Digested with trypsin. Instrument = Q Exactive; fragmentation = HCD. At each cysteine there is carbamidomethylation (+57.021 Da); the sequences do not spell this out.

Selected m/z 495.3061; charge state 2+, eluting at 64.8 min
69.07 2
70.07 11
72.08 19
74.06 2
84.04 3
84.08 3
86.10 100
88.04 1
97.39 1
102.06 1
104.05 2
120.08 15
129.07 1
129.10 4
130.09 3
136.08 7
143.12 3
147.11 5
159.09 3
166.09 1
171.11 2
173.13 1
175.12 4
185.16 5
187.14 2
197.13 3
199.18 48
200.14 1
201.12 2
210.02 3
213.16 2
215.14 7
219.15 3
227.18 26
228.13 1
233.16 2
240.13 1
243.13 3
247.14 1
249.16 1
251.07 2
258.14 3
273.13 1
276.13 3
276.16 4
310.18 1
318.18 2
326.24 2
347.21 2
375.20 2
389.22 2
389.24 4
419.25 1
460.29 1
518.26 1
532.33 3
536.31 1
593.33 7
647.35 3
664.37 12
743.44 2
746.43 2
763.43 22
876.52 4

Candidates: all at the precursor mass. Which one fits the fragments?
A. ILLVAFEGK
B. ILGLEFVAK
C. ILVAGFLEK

Answer: C

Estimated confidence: firm, 99%
Ion assignments:
y1: 147.11
y2: 276.16
y3: 389.24
y4: 536.31
y5: 593.33
y6: 664.37
y7: 763.43
y8: 876.52
b2: 227.18
b3: 326.24
y1-H2O: 129.10
y1-NH3: 130.09
y2-H2O: 258.14
a2: 199.18
AG internal: 129.07
VA-CO internal: 143.12
VA internal: 171.11
LV-CO internal: 185.16
LV internal: 213.16
LE-CO internal: 215.14
VAG internal: 228.13
LE internal: 243.13
AGF internal: 276.13
GFL internal: 318.18
VAGF internal: 375.20
AGFL internal: 389.22
immonium V: 72.08
immonium E-H2O: 84.04
immonium K-NH3: 84.08
immonium L/I: 86.10
immonium E: 102.06
immonium F: 120.08